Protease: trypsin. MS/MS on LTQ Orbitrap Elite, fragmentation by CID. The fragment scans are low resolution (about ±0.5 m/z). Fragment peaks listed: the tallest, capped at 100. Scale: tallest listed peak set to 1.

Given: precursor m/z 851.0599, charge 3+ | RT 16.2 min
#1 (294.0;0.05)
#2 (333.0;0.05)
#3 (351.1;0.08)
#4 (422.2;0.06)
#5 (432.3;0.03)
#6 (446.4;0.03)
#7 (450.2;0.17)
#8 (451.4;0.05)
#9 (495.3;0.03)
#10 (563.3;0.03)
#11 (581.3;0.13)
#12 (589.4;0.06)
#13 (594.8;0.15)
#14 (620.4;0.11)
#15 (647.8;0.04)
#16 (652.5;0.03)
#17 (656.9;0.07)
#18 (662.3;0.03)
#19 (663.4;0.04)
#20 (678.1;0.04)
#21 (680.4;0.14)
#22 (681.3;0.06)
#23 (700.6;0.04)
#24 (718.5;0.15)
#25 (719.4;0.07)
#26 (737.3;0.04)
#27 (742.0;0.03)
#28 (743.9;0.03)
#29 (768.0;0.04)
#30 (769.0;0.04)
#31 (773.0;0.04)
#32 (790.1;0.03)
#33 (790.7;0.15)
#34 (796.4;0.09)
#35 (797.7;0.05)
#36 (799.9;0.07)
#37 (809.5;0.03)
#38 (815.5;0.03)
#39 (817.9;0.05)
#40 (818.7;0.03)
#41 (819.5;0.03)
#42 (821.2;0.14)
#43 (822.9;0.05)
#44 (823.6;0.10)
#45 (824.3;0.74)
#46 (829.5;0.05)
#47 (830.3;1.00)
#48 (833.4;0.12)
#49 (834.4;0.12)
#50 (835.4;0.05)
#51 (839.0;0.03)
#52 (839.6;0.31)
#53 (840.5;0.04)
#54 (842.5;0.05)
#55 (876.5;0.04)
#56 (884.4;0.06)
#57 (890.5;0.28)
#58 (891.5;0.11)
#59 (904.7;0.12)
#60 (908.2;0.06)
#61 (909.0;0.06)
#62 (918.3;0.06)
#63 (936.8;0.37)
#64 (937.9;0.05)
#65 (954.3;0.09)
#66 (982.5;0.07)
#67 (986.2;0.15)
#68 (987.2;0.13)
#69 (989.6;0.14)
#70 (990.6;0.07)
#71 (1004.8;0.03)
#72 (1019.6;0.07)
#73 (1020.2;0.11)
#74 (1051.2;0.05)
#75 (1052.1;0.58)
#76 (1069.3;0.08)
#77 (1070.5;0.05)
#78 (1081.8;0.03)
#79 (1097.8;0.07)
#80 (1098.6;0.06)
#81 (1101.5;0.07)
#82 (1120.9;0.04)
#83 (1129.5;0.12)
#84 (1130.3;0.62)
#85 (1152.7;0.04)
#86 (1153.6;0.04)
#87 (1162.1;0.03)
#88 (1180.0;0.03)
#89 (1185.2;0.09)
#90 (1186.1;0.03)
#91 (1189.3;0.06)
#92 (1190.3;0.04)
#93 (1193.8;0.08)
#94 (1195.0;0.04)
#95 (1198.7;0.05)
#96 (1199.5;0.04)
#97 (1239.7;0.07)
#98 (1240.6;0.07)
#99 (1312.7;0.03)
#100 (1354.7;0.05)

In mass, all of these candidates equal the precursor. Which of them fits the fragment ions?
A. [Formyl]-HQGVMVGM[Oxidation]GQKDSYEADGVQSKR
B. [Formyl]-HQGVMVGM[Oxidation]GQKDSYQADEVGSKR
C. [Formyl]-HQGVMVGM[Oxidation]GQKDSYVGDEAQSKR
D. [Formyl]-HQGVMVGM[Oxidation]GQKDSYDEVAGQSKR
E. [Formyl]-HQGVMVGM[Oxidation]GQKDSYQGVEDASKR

C

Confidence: probable, 85%
Fragment annotation:
589.4: y(5)+
718.5: y(6)+
833.4: y(7)+
890.5: y(8)+
989.6: y(9)+
1152.7: y(10)+
1239.7: y(11)+
620.4: y(11)++
1354.7: y(12)+
742.0: y(13)++
834.4: y(15)++
936.8: y(17)++
986.2: y(18)++
1129.5: y(21)++
1193.8: y(22)++
796.4: y(22)+++
351.1: b(3)+
450.2: b(4)+
581.3: b(5)+
680.4: b(6)+
737.3: b(7)+
884.4: b(8)+
1312.7: b(12)+
656.9: b(12)++
432.3: b(4)-H2O+
563.3: b(5)-H2O+
662.3: b(6)-H2O+
681.3: b(6)+ iso1
891.5: y(8)+ iso1
990.6: y(9)+ iso1
1240.6: y(11)+ iso1